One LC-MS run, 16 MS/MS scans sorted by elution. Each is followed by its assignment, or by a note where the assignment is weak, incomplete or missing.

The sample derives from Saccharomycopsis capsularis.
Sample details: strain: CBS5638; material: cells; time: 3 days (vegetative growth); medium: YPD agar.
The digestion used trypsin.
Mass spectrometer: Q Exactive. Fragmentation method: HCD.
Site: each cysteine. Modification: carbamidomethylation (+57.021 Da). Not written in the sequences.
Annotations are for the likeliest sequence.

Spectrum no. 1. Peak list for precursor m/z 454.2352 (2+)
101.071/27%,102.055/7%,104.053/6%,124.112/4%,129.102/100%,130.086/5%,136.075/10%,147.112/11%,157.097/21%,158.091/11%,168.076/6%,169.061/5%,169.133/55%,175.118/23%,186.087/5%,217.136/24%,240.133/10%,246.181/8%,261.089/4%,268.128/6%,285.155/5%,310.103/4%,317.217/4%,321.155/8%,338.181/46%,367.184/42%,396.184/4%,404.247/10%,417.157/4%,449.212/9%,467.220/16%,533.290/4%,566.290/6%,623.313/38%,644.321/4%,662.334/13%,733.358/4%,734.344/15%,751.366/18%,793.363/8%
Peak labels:
  147.112 y1 +K
  246.181 y2 +V
  317.217 y3 +A
  404.247 y4 +S
  533.290 y5 +E
  662.334 y6 +E
  793.363 y7 +M
  129.102 y1-18
  130.086 y1-17
  644.321 y6-18
  217.136 a2
  102.055 imm. E
  104.053 imm. M
Match: LMEESAVK picked at isotope +1
Conf.: 99%
Molecular formula: C38H67N9O14S
Matched intensity: 34%

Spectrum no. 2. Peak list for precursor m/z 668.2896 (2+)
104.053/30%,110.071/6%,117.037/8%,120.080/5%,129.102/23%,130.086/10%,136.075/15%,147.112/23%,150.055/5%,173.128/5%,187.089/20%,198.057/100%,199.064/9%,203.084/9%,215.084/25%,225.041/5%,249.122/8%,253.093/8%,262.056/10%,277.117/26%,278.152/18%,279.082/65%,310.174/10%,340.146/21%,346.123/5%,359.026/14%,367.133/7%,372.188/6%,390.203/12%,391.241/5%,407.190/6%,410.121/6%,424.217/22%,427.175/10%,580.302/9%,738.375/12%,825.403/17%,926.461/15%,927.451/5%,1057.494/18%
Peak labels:
  424.217 y3 +KYN
  580.302 y5 +GV
  738.375 y7 +GT
  825.403 y8 +S
  926.461 y9 +T
  1057.494 y10 +M
  279.082 b2 +MM(ox)
  410.121 b3 +M
  407.190 y3-17
  215.084 b2-64
  346.123 b3-64
  104.053 imm. M
  136.075 imm. Y
Match: MM(ox)MTSGTGVKYN
Conf.: 80%
Competing matches: M(ox)MMTSGTGVKYN (prob. 20%)
The fragments leave the site open.

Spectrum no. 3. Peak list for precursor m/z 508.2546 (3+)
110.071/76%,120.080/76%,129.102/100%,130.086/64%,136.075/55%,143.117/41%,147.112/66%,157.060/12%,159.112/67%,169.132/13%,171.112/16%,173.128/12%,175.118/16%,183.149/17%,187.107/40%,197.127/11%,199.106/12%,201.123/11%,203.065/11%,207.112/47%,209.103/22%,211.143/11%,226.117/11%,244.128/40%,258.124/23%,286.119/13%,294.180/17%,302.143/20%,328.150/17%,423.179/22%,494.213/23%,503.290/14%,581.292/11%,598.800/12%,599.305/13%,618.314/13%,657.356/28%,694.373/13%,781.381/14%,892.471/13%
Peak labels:
  147.112 y1 +K
  294.180 y2 +F
  581.292 y5 +SEA
  694.373 y6 +L
  892.471 y8 +PT
  286.119 b2 +(+26)-VC
  423.179 b3 +H
  494.213 b4 +A
  129.102 y1-18
  130.086 y1-17
  258.124 a2
  599.305 internal PTLSEA
  110.071 imm. H
  120.080 imm. F
Match: (+26)-VCHAHPTLSEAFK
Conf.: 90%
Matched intensity: 48%

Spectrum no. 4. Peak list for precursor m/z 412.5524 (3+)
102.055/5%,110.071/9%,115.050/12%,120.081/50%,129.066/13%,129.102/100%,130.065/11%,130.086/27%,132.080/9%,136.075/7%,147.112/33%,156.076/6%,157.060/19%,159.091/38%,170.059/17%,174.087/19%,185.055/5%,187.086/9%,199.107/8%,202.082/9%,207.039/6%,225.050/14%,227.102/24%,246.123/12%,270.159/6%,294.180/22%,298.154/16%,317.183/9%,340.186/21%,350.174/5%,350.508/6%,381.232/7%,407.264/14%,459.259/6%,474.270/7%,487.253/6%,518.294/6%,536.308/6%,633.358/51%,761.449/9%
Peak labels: no ion series assigned
Match: unassigned

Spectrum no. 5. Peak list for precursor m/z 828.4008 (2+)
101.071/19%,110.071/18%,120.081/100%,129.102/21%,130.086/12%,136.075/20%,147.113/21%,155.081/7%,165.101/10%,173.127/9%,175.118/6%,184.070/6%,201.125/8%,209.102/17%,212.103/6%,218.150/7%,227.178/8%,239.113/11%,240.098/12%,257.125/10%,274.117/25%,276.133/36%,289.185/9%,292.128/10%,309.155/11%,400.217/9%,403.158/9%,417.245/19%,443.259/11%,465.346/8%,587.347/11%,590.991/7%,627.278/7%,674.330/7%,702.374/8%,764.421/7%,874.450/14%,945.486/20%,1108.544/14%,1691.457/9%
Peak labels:
  147.113 y1 +K
  218.150 y2 +A
  289.185 y3 +A
  417.245 y4 +Q
  587.347 y6 +AV
  702.374 y7 +D
  874.450 y9 +TA
  945.486 y10 +A
  1108.544 y11 +Y
  292.128 b3 +GSF
  129.102 y1-18
  130.086 y1-17
  201.125 y2-17
  400.217 y4-17
  674.330 y13-17(2+)
  274.117 b3-18
  403.158 b4-17
  257.125 internal QQ
  276.133 internal FQ
  101.071 imm. Q
  120.081 imm. F
  136.075 imm. Y
Match: GSFQQYATADAVQAAK
Conf.: 99%
Molecular formula: C72H110N20O25
Matched intensity: 71%
Peptide ends: one end was not made by the enzyme

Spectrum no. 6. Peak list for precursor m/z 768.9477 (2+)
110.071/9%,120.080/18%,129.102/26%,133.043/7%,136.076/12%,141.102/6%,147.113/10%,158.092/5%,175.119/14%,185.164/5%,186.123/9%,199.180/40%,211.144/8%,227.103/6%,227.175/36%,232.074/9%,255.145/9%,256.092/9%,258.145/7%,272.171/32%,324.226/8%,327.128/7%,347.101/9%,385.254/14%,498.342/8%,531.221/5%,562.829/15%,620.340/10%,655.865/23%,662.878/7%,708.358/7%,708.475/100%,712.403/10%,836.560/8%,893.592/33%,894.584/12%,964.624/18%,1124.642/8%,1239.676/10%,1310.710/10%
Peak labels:
  175.119 y1 +R
  272.171 y2 +P
  385.254 y3 +I
  964.624 y9
  1124.642 y10 +C
  562.829 y10(2+)
  1239.676 y11 +D
  620.340 y11(2+)
  1310.710 y12 +A
  655.865 y12(2+)
  712.403 y13(2+) +L
  227.175 b2 +LL
  158.092 y1-17
  255.145 y2-17
  199.180 a2
  186.123 internal GK
  211.144 internal IP
  347.101 internal ADC
  133.043 imm. C(cam)
Match: LLADCVGKPVVIPR
Conf.: 99%
Molecular formula: C69H121N19O18S
Matched intensity: 48%

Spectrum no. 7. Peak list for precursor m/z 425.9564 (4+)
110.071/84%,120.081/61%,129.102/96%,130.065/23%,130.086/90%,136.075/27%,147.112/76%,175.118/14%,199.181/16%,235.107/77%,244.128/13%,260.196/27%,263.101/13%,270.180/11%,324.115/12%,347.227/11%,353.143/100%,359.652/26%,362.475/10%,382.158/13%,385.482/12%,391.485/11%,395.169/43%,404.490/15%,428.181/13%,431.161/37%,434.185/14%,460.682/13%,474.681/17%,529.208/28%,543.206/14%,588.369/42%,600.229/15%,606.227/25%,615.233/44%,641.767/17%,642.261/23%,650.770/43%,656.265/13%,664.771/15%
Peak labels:
  147.112 y1 +K
  260.196 y2 +L
  543.206 b9(2+)
  615.233 b11(2+) +SG
  664.771 b12(2+) +V
  129.102 y1-18
  130.086 y1-17
  606.227 b11-18(2+)
  656.265 b12-17(2+)
  244.128 internal SGV
  270.180 internal GVL
  110.071 imm. H
Match: NPWPNVDSHSGVLLK with a calcium ion in place of two protons (+37.947 Da); the site is not settled
Conf.: 40%

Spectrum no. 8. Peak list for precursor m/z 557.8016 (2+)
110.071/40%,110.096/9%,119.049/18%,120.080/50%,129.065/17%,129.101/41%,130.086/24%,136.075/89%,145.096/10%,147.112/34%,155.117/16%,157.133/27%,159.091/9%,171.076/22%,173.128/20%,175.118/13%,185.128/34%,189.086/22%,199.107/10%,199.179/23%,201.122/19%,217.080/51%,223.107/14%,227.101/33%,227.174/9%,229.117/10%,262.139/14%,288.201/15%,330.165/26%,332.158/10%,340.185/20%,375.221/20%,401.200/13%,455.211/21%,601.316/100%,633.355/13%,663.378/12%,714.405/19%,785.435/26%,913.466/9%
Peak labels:
  175.118 y1 +R
  288.201 y2 +I
  663.378 y5 +FVE
  913.466 y7 +SY
  201.122 b2 +LS
  173.128 a2
  120.080 imm. F
  136.075 imm. Y
Match: LSSYFVEIR picked at isotope +1
Conf.: 60%

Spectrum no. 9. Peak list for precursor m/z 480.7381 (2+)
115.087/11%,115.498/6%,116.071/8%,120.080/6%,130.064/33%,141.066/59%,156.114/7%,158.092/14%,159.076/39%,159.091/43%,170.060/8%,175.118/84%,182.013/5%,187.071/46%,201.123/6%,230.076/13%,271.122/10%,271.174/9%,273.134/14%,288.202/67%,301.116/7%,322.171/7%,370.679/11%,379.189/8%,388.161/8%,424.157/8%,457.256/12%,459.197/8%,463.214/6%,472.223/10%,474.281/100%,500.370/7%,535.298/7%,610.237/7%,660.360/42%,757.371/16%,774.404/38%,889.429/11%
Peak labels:
  175.118 y1 +R
  288.202 y2 +L
  474.281 y3 +W
  660.360 y4 +W
  774.404 y5 +N
  889.429 y6 +N(deam)
  187.071 b2 +AN(deam)
  301.116 b3 +N
  158.092 y1-17
  271.174 y2-17
  457.256 y3-17
  322.171 y4-17(2+)
  757.371 y5-17
  379.189 y5-17(2+)
  159.076 a2
  472.223 parent-17(2+)
  230.076 internal N(deam)N
  159.091 imm. W
Match: AN(deam)NWWLR
Conf.: 99%
Molecular formula: C45H61N13O11
Matched intensity: 71%

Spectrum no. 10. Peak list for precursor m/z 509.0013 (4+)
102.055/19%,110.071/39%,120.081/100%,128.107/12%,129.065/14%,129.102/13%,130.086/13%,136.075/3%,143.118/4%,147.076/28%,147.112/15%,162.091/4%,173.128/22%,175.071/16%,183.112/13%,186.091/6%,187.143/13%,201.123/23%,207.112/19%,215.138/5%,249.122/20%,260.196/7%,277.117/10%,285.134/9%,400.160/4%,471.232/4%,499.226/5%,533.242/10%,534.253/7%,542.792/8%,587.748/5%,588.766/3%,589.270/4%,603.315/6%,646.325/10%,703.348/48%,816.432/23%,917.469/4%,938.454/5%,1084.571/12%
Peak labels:
  147.112 y1 +K
  260.196 y2 +L
  187.143 y3(2+) +L
  129.065 b2 +AG
  129.102 y1-18
  130.086 y1-17
  102.055 imm. E
Match: AGACKIWLDSDEGQELLK
Conf.: 90%
Molecular formula: C88H141N23O30S
Matched intensity: 16%

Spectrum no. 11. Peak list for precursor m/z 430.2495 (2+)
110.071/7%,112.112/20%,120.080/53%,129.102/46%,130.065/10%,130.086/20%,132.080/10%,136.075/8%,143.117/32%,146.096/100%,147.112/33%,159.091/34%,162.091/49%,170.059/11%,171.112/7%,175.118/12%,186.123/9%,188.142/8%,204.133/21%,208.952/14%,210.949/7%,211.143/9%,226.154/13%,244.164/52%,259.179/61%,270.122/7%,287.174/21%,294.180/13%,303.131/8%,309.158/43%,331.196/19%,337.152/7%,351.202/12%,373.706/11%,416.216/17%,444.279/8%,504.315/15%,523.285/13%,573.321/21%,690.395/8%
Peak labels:
  147.112 y1 +K
  244.164 y2 +P
  331.196 y3 +S
  444.279 y4 +I
  573.321 y5 +E
  287.174 b2 +(+26)-IF
  416.216 b3 +E
  129.102 y1-18
  130.086 y1-17
  226.154 y2-18
  112.112 a1
  259.179 a2
  120.080 imm. F
Match: (+26)-IFEISPK
Conf.: 90%
Matched intensity: 44%

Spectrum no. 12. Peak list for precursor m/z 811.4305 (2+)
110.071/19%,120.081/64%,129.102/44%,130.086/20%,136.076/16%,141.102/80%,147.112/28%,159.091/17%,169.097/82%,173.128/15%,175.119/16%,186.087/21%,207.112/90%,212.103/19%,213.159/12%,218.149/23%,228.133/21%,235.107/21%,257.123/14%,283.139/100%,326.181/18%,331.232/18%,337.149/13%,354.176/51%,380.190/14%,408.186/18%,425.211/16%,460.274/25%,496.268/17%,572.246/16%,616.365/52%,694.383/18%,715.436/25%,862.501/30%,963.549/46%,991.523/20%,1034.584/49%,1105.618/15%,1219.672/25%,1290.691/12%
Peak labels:
  147.112 y1 +K
  218.149 y2 +A
  460.274 y4 +E(me)V
  616.365 y6 +GV
  715.436 y7 +V
  862.501 y8 +F
  963.549 y9 +T
  1034.584 y10 +A
  1105.618 y11 +A
  1219.672 y12 +N
  1290.691 y13 +A
  694.383 y14(2+) +P
  235.107 b2 +SF
  129.102 y1-18
  130.086 y1-17
  207.112 a2
  141.102 internal PA-28
  169.097 internal PA
  186.087 internal AN
  257.123 internal ANA
  283.139 internal PAN
  354.176 internal PANA
  425.211 internal PANAA
  120.081 imm. F
Match: SFPANAATFVGVE(me)VAK
Conf.: 55%

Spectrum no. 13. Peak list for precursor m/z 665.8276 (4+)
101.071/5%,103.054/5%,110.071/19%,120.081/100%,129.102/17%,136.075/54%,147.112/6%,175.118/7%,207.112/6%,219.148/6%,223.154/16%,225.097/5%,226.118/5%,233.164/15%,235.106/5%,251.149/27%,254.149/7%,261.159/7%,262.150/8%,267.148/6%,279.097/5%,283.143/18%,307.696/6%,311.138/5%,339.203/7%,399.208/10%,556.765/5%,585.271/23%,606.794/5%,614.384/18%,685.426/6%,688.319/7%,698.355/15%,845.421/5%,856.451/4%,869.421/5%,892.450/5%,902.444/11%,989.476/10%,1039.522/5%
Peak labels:
  175.118 y1 +R
  262.150 y2 +S
  399.208 y3 +H
  585.271 y5 +GE
  698.355 y6 +L
  845.421 y7 +F
  902.444 y8 +G
  989.476 y9 +S
  311.138 b2 +YF
  892.450 b7
  1039.522 b8 +F
  283.143 a2
  225.097 internal HS
  233.164 internal FL-28
  261.159 internal FL
  339.203 internal PLQ
  101.071 imm. Q
  110.071 imm. H
  120.081 imm. F
  136.075 imm. Y
Match: YFDKPLQFFVAAN(deam)GASGFLGEHSR picked at isotope +1
Conf.: 85%
Molecular formula: C124H175N31O35
Matched intensity: 67%

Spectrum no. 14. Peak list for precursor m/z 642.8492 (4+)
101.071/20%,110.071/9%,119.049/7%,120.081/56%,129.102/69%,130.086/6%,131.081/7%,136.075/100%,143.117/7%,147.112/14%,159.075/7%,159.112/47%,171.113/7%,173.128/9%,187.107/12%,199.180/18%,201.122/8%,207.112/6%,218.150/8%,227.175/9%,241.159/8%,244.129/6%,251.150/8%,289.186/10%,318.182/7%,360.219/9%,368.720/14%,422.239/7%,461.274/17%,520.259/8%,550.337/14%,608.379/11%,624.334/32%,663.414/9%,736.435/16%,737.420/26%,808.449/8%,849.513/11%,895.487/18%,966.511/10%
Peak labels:
  147.112 y1 +K
  218.150 y2 +A
  289.186 y3 +A
  360.219 y4 +A
  187.107 b2 +SV
  608.379 b6
  736.435 b7 +Q
  368.720 b7(2+)
  849.513 b8 +L
  129.102 y1-18
  130.086 y1-17
  201.122 y2-17
  159.112 a2
  131.081 internal GT-28
  143.117 internal GL-28
  159.075 internal GT
  171.113 internal GL
  318.182 internal LFG
  422.239 internal PPVQ
  101.071 imm. Q
  120.081 imm. F
  136.075 imm. Y
Match: SVKPPVQLFGLEGTYASALYSAAAK
Conf.: 90%
Molecular formula: C119H186N28O35
Matched intensity: 67%

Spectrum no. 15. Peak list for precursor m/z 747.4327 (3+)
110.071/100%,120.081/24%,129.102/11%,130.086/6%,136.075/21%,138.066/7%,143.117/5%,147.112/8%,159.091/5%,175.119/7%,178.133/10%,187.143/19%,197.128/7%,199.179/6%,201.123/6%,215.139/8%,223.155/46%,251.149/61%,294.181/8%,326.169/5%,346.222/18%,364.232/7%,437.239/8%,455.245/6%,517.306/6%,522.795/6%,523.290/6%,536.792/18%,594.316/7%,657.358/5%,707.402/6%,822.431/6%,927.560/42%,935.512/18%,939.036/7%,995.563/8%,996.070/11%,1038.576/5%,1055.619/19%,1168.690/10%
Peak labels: no ion series assigned
Match: no reliable match

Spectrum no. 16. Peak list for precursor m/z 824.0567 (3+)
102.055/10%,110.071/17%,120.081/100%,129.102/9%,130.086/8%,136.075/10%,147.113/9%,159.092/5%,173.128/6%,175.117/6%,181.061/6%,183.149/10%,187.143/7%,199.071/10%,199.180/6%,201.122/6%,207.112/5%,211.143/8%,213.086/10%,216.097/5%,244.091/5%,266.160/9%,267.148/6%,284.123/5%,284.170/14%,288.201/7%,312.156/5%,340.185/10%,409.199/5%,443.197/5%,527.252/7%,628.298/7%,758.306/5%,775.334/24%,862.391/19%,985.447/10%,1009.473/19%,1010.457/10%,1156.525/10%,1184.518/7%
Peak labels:
  147.113 y1 +K
  284.170 y2 +H
  207.112 y3(2+) +E
  527.252 y4 +N
  628.298 y5 +T
  862.391 y7 +SF
  1009.473 y8 +F
  1156.525 y9 +F
  312.156 b3 +VPD
  129.102 y1-18
  130.086 y1-17
  266.160 y2-18
  267.148 y2-17
  173.128 internal SL-28
  183.149 internal PI-28
  201.122 internal SL
  211.143 internal PI
  213.086 internal PD
  216.097 internal TN
  244.091 internal NE
  340.185 internal EPI
  102.055 imm. E
  110.071 imm. H
  120.081 imm. F
Match: VPDFAN(deam)EPIESLFFSFTNEHK picked at isotope +1
Conf.: 80%
Competing matches: VPDFANEPIESLFFSFTNEHK picked at isotope +2 (prob. 10%)
Either deamidation, or the instrument picked a heavier isotope.